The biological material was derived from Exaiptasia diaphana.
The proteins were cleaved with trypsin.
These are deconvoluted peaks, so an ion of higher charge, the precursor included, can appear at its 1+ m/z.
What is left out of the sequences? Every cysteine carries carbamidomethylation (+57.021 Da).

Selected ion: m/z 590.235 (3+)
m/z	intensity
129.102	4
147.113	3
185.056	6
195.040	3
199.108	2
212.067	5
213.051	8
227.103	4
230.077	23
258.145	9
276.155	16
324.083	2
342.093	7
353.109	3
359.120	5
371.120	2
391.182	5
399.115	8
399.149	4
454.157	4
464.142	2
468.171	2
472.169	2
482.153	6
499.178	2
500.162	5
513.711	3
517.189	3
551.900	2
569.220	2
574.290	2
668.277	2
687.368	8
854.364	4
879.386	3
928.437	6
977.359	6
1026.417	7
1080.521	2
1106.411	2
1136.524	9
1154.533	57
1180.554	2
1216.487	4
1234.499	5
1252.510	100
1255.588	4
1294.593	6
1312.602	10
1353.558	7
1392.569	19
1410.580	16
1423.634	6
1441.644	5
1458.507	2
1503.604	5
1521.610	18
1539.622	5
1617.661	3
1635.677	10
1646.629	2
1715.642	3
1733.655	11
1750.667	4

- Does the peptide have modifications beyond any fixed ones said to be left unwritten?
  Yes, list phosphorylation on S10.

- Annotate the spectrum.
  y1-H2O 129.10, y1 147.11, int(TP) 199.11, b2-H2O 212.07, b2-NH3 213.05, int(PE) 227.10, b2 230.08, y2-H2O 258.15, y2 276.16, b3-NH3 342.09, b3 359.12, y3 391.18, b4-NH3 399.12, int(PEGD) 399.15, b5-H2O 499.18, b5-NH3 500.16, y9^2 513.71, b5 517.19, y12-H2O^2 668.28, y6 687.37, y7 854.36, y9-H3PO4 928.44, y9 1026.42, y11-H3PO4 1154.53, y11-H2O 1234.50, y11 1252.51, y12-H3PO4 1255.59, y13-H3PO4 1312.60, y12 1353.56, y13-H2O 1392.57, y13 1410.58, y14-H3PO4 1441.64, y14-H2O 1521.61, y14 1539.62

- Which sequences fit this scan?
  {"DNEGTPEGDS[Phospho]PAKDEK": 0.99}

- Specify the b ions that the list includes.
  b2, b3 and b5.